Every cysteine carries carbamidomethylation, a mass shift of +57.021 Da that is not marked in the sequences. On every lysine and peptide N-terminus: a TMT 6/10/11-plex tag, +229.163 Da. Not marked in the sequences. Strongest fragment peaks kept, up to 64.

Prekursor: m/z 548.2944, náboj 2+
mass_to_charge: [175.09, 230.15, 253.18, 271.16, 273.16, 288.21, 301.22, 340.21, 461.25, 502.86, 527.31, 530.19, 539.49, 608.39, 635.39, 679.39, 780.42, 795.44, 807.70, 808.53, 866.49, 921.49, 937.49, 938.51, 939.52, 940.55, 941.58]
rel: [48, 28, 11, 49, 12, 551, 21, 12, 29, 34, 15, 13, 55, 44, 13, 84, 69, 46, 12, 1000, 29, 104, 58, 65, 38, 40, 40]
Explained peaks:
* 175.09 = y1 +R
* 288.21 = y2 +L
* 635.39 = y5 +FAE
* 795.44 = y6 +C
* 301.22 = b1 +A
* 461.25 = b2 +C
* 608.39 = b3 +F
* 679.39 = b4 +A
* 808.53 = b5 +E
* 921.49 = b6 +L
* 271.16 = y2-17
* 780.42 = a5
* 539.49 = parent-18^2
Proposed sequence: ACFAELR
Estimated probability: 0.99
Could also be: -
Error: -0.3 ppm; Matched intensity: 84%; Backbone bonds with an ion: 6 of 6; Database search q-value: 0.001; Protein's organism: Homo sapiens; Neutral mass: 1094.574 Da

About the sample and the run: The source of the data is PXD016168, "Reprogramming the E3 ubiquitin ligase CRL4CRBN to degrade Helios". Material from Homo sapiens was analysed. The sample: run type: fraction series; strain: Jurkat; material: cells; health: T-cell acute lymphoblastic leukemia cell line; time: 4 hours; tmt channels: vehicle (DMSO) x3, ALV1 1 µM, ALV2 1 µM; fraction: 12. Protease: trypsin. Fragment spectra were generated by CID and measured on Orbitrap Fusion Lumos. MS2 resolution: low (0.5 m/z tolerance).